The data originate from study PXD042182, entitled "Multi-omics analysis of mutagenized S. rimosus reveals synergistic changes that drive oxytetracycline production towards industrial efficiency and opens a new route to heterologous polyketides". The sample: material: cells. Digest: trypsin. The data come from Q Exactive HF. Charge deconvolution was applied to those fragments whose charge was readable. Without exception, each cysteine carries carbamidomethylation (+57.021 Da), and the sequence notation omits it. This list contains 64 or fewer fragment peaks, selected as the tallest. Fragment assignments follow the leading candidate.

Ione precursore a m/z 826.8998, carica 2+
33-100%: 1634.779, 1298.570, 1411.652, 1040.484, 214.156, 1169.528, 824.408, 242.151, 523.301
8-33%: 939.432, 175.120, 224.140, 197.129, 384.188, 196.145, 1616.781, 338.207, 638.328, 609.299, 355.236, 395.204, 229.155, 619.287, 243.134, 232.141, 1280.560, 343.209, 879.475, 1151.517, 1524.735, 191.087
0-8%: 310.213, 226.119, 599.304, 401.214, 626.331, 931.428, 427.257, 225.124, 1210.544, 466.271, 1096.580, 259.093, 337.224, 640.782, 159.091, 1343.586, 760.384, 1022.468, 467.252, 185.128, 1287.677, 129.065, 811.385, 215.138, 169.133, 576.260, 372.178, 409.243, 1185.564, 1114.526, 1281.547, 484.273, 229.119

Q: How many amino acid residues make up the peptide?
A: Residues: 13.

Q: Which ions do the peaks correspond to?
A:
175.120,y1
232.141,y2
395.204,y3
523.301,y4
638.328,y5
824.408,y6
939.432,y7
1040.484,y8
1169.528,y9
1298.570,y10
1411.652,y11
1524.735,y12
242.151,b2
355.236,b3
1022.468,y8-18
1151.517,y9-18
576.260,y9-18^2+
1280.560,y10-18
1281.547,y10-17
640.782,y10-18^2+
224.140,b2-18
225.124,b2-17
337.224,b3-18
338.207,b3-17
466.271,b4-18
467.252,b4-17
811.385,b7-18
214.156,a2
215.138,internal IE-28
243.134,internal IE
259.093,internal EE
372.178,internal IEE
159.091,imm(W)

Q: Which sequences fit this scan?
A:
- QLIEETDWDKYGR 0.99

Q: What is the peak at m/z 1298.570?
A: What appears at m/z 1298.570 is y10, namely the last 10 residues (EETDWDKYGR), charge 1+.

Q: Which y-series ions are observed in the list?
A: y1, y2, y3, y4, y5, y6, y7, y8, y9, y10, y11 and y12.